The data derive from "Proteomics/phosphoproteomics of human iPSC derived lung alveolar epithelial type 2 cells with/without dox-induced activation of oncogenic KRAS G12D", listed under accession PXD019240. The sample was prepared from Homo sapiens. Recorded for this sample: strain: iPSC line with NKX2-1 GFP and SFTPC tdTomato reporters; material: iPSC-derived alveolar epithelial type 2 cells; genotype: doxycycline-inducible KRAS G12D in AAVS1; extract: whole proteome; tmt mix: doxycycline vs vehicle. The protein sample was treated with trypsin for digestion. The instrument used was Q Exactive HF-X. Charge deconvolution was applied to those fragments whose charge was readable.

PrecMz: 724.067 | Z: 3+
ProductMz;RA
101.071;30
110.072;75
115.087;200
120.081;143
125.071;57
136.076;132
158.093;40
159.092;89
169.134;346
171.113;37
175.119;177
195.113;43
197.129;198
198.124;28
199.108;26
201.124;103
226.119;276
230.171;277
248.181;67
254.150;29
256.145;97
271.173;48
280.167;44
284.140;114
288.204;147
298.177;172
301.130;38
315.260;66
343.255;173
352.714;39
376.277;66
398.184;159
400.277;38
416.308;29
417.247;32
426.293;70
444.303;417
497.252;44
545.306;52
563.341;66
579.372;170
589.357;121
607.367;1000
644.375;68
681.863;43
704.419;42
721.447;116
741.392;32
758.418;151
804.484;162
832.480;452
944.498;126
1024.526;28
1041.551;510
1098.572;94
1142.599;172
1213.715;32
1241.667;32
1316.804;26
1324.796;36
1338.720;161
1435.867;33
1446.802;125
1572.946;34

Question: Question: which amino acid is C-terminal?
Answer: That is arginine (R).

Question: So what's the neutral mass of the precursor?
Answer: In daltons, 2169.179, from (m/z − 1.00728) × 3.

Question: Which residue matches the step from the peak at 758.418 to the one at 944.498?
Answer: The observed gap, 186.080, agrees with the residue mass of tryptophan (W), 186.079.

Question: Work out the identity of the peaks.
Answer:
ion	m/z
imm Q	101.071
imm Y	136.076
y1-NH3	158.093
imm W	159.092
int(PV-CO)	169.134
int(TP-CO)	171.113
y1	175.119
int(PV)	197.129
int(PQ-CO)	198.124
int(TP)	199.108
int(VT)	201.124
int(PQ)	226.119
tag ion	230.171
int(PW-CO)	256.145
int(PVT-H2O)	280.167
int(PW)	284.140
y2	288.204
int(PVT)	298.177
int(WN)	301.130
a1	315.260
b1	343.255
int(PWN)	398.184
a2	416.308
y3	417.247
b2-H2O	426.293
b2	444.303
int(PWNV)	497.252
y4	545.306
a3	579.372
b3-H2O	589.357
b3	607.367
y5	644.375
b4	704.419
y6-NH3	741.392
y6	758.418
a5	804.484
b5	832.480
y7	944.498
y8-NH3	1024.526
y8	1041.551
y9	1142.599
y10	1241.667
y11	1338.720

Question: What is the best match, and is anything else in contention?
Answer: (tmt)-LTYPQPVTPWNVQELR (0.99)

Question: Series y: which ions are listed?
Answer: y1, y2, y3, y4, y5, y6, y7, y8, y9, y10 and y11.

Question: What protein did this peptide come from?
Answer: DNA-directed RNA polymerase I subunit RPA1 (POLR1A, O95602), residues 466 to 481.

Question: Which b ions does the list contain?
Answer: b1, b2, b3, b4 and b5.